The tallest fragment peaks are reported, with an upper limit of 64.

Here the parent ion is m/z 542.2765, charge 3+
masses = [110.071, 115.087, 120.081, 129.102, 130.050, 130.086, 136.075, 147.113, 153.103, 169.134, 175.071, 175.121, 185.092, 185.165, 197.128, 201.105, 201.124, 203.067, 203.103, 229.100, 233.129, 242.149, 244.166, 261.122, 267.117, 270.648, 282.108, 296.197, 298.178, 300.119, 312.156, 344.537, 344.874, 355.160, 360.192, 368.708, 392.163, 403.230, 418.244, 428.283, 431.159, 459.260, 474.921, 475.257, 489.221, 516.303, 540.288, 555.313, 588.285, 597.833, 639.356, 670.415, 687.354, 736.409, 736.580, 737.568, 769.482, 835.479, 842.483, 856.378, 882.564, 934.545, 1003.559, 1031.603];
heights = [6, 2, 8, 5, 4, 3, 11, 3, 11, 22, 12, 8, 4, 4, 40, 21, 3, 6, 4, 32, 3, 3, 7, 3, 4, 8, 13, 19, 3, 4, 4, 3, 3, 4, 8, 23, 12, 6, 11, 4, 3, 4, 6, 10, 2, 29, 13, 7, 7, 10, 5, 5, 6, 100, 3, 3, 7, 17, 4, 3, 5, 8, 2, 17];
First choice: DSPMYPVVPVHLDR, 0.99
PTMs: none; Monoisotopic mass: 1623.8079 Da; Share of listed intensity explained: 81%; Bonds covered: 11 of 13; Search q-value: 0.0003; Measured neutral mass: 1623.808 Da; Order not shown by the fragments: D1-S2, L12-D13
Fragment ions: 110.071 immonium H, 136.075 immonium Y, 169.134 internal-PV-CO, 175.071 a2, 175.121 y1, 185.092 internal-SP, 197.128 internal-PV, 201.105 internal-PM-CO, 203.067 b2, 229.100 internal-PM, 233.129 internal-YP-CO, 261.122 internal-YP, 270.648 y4++, 282.108 b3-H2O, 296.197 internal-PVV, 300.119 b3, 360.192 y6-NH3++, 368.708 y6++, 392.163 internal-PMY, 403.230 y3, 418.244 y7++, 431.159 b4, 459.260 y8-NH3++, 474.921 y12+++, 475.257 y12+++ M+1, 516.303 y9++, 540.288 y4, 588.285 internal-PMYPV, 597.833 y10++, 639.356 y5, 687.354 internal-PMYPVV, 736.409 y6, 835.479 y7, 934.545 y8, 1031.603 y9

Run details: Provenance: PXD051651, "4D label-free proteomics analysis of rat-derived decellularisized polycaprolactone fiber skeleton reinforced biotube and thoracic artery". Species of origin: Rattus norvegicus. Sample details: material: decellularized polycaprolactone fiber reinforced biotube. Digestion enzyme: trypsin. Mass spectrometer Orbitrap Fusion, fragmentation HCD.